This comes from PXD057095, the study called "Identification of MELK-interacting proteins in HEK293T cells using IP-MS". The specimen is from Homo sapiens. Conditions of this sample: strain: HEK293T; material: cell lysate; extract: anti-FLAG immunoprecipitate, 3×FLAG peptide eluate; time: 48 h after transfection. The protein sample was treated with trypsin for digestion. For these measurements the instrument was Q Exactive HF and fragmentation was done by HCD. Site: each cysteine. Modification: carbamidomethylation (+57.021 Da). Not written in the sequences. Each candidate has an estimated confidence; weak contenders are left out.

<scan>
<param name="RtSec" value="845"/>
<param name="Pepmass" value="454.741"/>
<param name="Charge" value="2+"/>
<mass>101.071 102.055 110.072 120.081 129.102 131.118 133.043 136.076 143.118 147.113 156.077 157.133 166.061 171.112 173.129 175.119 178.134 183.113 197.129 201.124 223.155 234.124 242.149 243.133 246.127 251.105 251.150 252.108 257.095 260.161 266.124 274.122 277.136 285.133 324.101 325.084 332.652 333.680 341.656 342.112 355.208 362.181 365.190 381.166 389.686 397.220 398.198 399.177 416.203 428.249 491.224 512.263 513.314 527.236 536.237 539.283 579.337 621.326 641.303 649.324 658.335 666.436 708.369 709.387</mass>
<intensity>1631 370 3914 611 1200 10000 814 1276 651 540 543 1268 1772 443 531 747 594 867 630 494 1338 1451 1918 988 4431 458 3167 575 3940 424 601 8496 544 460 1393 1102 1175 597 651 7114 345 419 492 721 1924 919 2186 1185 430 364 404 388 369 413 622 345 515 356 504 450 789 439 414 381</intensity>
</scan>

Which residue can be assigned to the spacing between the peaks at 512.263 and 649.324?
The spacing comes out at 137.061. That corresponds to histidine (H), residue mass 137.059.

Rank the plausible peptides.
LHNFHQL
Reliability: strong

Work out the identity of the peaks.
m/z 101.07: immonium Q
m/z 110.07: immonium H
m/z 120.08: immonium F
m/z 223.16: a2
m/z 242.15: y2-H2O
m/z 243.13: y2-NH3
m/z 251.15: b2
m/z 260.16: y2
m/z 365.19: b3
m/z 389.69: y6-NH3 2+
m/z 397.22: y3
m/z 398.20: y6 2+
m/z 399.18: internal HNF
m/z 512.26: b4
m/z 527.24: internal NFHQ
m/z 536.24: internal HNFH
m/z 621.33: a5
m/z 641.30: y5-NH3
m/z 649.32: b5
m/z 658.34: y5

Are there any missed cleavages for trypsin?
No site was missed.